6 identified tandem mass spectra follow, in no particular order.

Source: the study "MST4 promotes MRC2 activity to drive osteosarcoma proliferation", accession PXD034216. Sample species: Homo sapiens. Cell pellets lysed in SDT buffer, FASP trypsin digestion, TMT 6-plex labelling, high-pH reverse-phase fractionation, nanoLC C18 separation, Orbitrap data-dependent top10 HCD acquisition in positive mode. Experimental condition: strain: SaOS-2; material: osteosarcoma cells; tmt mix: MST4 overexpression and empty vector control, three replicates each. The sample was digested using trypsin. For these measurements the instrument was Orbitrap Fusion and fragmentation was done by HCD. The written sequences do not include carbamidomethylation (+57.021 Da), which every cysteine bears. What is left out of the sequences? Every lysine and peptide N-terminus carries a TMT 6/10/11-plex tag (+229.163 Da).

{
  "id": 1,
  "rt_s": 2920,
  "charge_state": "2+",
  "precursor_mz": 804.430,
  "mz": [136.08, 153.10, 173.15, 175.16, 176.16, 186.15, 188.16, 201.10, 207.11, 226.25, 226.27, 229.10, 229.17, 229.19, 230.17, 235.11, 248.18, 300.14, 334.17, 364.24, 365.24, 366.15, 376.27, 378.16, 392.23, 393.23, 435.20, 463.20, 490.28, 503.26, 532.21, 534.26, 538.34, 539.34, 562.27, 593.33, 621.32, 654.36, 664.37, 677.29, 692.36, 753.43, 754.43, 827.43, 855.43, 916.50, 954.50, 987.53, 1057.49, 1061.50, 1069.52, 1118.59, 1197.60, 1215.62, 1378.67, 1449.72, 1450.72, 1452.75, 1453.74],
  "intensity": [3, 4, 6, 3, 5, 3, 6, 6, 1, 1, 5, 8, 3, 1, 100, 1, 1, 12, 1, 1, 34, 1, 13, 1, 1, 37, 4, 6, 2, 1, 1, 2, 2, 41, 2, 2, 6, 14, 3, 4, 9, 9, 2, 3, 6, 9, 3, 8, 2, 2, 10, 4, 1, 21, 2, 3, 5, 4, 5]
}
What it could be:
* YPMAYVDYK [99%]
Assigned peaks: cleaved tag = 230.17, y(2) = 539.34, b(1) = 393.23, a(1) = 365.24, y(8) = 1215.62, y(3) = 654.36, y(1) = 376.27, internal PMA = 300.14, b(7) = 1069.52, b(4) = 692.36, y(5) = 916.50, y(4) = 753.43, y(6) = 987.53, internal PM = 229.10, b(5) = 855.43, internal PM-CO = 201.10, b(3) = 621.32, internal PMAY = 463.20, internal PMAYVD = 677.29, a(4) = 664.37, Imm-Y = 136.08, a(5) = 827.43, b(6) = 954.50, b(2) = 490.28, a(3) = 593.33, internal PMAYV = 562.27, internal AY = 235.11, internal YVD = 378.16, internal AYV = 334.17, y(8)-H2O = 1197.60, internal AY-CO = 207.11

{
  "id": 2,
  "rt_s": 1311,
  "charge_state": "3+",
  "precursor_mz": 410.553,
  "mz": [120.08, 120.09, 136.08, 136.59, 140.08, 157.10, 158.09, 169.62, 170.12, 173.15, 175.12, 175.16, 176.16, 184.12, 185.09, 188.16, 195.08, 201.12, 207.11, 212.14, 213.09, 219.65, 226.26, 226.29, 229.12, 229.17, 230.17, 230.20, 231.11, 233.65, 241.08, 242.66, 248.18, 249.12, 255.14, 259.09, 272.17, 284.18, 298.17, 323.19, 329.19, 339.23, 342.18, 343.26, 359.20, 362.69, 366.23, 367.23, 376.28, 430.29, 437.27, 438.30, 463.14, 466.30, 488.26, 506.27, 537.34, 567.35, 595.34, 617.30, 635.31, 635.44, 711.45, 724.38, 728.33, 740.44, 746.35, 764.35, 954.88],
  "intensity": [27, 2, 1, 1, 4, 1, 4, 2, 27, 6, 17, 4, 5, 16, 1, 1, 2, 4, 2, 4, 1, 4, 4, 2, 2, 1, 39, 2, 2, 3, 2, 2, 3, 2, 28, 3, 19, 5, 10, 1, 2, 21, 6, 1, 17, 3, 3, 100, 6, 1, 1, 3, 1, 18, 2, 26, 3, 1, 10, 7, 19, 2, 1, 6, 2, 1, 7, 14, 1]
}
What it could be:
* HVEEFSPR [99%]
Assigned peaks: b(1) = 367.23, cleaved tag = 230.17, y(2)-NH3 = 255.14, Imm-F = 120.08, y(4) = 506.27, a(1) = 339.23, y(5) = 635.31, y(2) = 272.17, b(2) = 466.30, y(3) = 359.20, y(1) = 175.12, b(1) 2+ = 184.12, y(6) = 764.35, b(3) = 595.34, b(3) 2+ = 298.17, y(6)-H2O = 746.35, y(5)-H2O = 617.30, y(3)-NH3 = 342.18, b(4) = 724.38, y(1)-NH3 = 158.09, internal VE-CO = 201.12, b(2) 2+ = 233.65, a(2) = 438.30, b(4) 2+ = 362.69, internal EE = 259.09, internal EE-H2O = 241.08, internal VE = 229.12, y(4)-H2O = 488.26, internal SP-CO = 157.10, a(3) = 567.35, y(2) 2+ = 136.59, internal SP = 185.09

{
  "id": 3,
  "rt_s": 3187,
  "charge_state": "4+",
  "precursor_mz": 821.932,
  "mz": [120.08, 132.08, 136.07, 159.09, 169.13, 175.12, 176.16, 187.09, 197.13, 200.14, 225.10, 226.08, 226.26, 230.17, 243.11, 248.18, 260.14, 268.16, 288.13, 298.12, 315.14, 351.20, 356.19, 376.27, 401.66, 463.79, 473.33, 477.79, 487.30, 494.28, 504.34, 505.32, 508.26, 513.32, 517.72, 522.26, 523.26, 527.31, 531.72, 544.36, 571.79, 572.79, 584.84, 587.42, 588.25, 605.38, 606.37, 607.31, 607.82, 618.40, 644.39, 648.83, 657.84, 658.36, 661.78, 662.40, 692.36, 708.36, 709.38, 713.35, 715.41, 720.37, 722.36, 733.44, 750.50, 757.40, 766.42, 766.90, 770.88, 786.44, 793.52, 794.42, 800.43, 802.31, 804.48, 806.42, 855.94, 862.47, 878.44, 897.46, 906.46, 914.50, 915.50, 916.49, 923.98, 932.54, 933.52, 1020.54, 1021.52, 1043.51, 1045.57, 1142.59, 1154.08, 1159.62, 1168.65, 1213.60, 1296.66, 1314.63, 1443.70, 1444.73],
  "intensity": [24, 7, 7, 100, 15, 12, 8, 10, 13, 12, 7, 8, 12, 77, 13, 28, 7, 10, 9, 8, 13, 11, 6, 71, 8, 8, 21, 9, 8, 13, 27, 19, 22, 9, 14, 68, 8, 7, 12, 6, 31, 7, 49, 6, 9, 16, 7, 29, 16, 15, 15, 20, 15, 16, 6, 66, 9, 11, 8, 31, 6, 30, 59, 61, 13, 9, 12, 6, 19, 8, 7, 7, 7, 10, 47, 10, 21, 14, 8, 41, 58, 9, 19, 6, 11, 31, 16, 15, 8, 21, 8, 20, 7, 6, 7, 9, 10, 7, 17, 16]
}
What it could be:
* TYPEWHVATEPVATWQNIQAAGTQK [99%]
Assigned peaks: Imm-W = 159.09, cleaved tag = 230.17, y(1) = 376.27, b(6) 2+ = 522.26, y(4) = 662.40, y(5) = 733.44, b(10) 2+ = 722.36, b(5) = 906.46, y(6) = 804.48, b(14)-H2O 2+ = 897.46, b(10)-H2O 2+ = 713.35, b(7) 2+ = 571.79, y(7) = 932.54, b(4) = 720.37, b(8) 2+ = 607.31, y(2) = 504.34, b(13) 2+ = 855.94, b(6) = 1043.51, b(7) = 1142.59, b(9)-H2O 2+ = 648.83, b(11) 2+ = 770.88, y(7)-NH3 = 915.50, b(10) = 1443.70, y(3) = 605.38, b(9) 2+ = 657.84, internal PV-CO = 169.13, y(4)-H2O = 644.39, b(2) = 494.28, internal QN = 243.11, internal WQ = 315.14, internal PV = 197.13, internal PVA = 268.16, b(9)-H2O = 1296.66, b(8) = 1213.60, y(2)-NH3 = 487.30, Imm-Y = 136.07, internal QNI = 356.19

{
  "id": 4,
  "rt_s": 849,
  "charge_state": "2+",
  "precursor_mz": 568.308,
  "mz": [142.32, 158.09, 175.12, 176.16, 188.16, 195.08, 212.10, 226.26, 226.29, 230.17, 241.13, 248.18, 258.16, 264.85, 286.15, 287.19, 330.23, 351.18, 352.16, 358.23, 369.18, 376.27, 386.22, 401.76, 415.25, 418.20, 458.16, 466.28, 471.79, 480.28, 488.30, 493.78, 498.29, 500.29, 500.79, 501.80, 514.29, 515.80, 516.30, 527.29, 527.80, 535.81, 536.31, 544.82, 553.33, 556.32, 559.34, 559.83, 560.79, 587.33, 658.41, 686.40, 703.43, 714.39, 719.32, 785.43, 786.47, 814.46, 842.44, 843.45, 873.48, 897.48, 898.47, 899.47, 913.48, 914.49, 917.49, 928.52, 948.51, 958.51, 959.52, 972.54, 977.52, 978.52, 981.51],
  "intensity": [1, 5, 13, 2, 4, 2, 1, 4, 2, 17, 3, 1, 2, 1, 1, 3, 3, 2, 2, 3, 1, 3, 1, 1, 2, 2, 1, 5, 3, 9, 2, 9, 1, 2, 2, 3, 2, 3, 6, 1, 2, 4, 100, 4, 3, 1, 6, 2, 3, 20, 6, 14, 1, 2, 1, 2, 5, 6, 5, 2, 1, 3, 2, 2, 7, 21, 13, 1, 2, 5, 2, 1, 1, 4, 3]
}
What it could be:
* GAGTAVQM[Oxidation]R [99%]
Assigned peaks: parent-CH4SO 2+ = 536.31, b(5) = 587.33, cleaved tag = 230.17, b(6) = 686.40, y(1) = 175.12, b(7) = 814.46, b(4) = 516.30, a(5) = 559.34, a(6) = 658.41, y(1)-NH3 = 158.09, a(7) = 786.47, b(1) = 287.19, a(2) = 330.23, b(2) = 358.23, y(7)-CH4SO = 714.39, y(8)-CH4SO = 785.43, y(2)-CH4SO = 258.16, b(3) = 415.25, a(4) = 488.30, y(5)-CH4SO = 556.32, y(3)-CH4SO = 386.22, b(4)-H2O = 498.29

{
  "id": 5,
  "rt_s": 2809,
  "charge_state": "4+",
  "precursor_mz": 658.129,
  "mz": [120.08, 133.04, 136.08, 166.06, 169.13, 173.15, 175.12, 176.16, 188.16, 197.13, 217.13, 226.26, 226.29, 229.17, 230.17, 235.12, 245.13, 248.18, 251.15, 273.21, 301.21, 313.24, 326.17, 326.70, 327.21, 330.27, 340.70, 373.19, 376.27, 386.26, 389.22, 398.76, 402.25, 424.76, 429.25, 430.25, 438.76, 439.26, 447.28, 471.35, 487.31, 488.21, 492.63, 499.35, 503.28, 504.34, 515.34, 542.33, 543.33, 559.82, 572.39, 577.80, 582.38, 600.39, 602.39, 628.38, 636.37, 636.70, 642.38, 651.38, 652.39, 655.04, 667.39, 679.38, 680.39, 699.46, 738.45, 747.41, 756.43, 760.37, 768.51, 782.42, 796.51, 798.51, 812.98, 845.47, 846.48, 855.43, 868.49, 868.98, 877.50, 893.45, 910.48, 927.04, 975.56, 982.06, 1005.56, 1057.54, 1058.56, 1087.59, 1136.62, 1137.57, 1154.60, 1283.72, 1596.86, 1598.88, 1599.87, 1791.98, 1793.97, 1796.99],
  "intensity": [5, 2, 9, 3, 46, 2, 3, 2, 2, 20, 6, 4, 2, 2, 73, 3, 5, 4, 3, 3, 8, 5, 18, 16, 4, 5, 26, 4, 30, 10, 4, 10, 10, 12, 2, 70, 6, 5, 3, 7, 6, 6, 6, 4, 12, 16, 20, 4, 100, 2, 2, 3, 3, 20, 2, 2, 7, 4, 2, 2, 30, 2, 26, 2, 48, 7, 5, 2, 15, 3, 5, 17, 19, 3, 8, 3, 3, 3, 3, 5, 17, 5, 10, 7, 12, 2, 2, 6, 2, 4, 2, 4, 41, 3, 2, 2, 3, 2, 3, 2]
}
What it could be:
* AELHPVELKPFQDYQK [99%]
Assigned peaks: b(3) = 543.33, cleaved tag = 230.17, b(2) = 430.25, b(4) = 680.39, internal PV-CO = 169.13, y(7) = 1154.60, y(1) = 376.27, a(4) = 652.39, y(3) = 667.39, b(4) 2+ = 340.70, a(3) = 515.34, internal ELK = 600.39, internal PV = 197.13, internal PVELK = 796.51, internal PVE = 326.17, y(10) 2+ = 877.50, y(4) = 782.42, y(2) = 504.34, y(8) 2+ = 756.43, y(12) 2+ = 975.56, b(7) 2+ = 503.28, y(5) = 910.48, a(2) = 402.25, Imm-Y = 136.08, b(1) = 301.21, y(9) 2+ = 812.98, y(11) 2+ = 927.04, internal LK = 471.35, internal VELK = 699.46, internal PF-CO = 217.13, y(2)-NH3 = 487.31, b(6) 2+ = 438.76, b(9) 3+ = 492.63, internal PFQD = 488.21, y(6) = 1057.54, b(9) 2+ = 738.45, internal PVEL = 439.26, internal PF = 245.13, y(5)-NH3 = 893.45, Imm-F = 120.08, y(10)-NH3 2+ = 868.98, b(5) 2+ = 389.22, y(7)-NH3 = 1137.57, internal PFQ = 373.19, y(10)-H2O 2+ = 868.49, internal LH = 251.15, a(1) = 273.21, y(7) 2+ = 577.80, internal ELK-H2O = 582.38, internal HP = 235.12, b(13) 2+ = 982.06, b(8) 2+ = 559.82, b(13) 3+ = 655.04, b(7) = 1005.56, internal KPF = 602.39

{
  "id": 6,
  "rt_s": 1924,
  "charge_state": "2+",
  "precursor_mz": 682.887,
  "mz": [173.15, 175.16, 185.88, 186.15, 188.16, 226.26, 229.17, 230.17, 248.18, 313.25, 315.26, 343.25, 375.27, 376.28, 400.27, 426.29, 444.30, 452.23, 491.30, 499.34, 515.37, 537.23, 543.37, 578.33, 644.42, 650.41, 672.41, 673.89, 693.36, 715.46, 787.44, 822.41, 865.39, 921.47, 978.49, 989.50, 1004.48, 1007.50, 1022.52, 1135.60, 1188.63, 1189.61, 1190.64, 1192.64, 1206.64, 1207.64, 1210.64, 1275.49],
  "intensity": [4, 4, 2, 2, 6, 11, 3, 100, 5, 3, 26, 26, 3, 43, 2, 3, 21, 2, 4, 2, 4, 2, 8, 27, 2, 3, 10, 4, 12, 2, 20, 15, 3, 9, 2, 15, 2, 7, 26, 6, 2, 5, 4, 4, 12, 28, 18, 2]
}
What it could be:
* ITVEDSDK [99%]
Assigned peaks: cleaved tag = 230.17, y(1) = 376.28, y(3) = 578.33, b(1) = 343.25, a(1) = 315.26, y(7) = 1022.52, b(2) = 444.30, b(5) = 787.44, y(5) = 822.41, b(7) = 989.50, y(4) = 693.36, b(4) = 672.41, y(6) = 921.47, b(3) = 543.37, y(2) = 491.30, parent-H2O 2+ = 673.89, a(3) = 515.37, b(2)-H2O = 426.29, a(4) = 644.42, y(6)-H2O 2+ = 452.23